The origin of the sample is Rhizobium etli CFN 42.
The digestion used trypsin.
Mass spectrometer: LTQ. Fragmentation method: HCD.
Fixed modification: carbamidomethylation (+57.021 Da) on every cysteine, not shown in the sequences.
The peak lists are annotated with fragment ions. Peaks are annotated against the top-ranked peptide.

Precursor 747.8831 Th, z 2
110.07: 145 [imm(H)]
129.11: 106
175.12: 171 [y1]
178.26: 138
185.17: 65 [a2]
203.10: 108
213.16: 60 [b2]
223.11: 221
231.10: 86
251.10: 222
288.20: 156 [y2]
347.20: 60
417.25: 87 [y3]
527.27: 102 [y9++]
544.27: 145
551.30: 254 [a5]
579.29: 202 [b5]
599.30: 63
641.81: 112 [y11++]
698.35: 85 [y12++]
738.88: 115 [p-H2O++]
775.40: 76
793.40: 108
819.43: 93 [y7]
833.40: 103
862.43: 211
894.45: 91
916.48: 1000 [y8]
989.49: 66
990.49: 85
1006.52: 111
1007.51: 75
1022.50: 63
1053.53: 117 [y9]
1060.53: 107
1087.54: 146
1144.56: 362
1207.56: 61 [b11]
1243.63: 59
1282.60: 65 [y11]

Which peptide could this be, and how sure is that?
* VLNDHPSVTDELR [secure, 99%]
Likely interfering peptide: SYVGPQSDEAITAR [z=2] - b2 251.10, y3 347.20, y7 775.40, y8 862.43, y9 990.49, y10 1087.54, y11 1144.56, y12 1243.63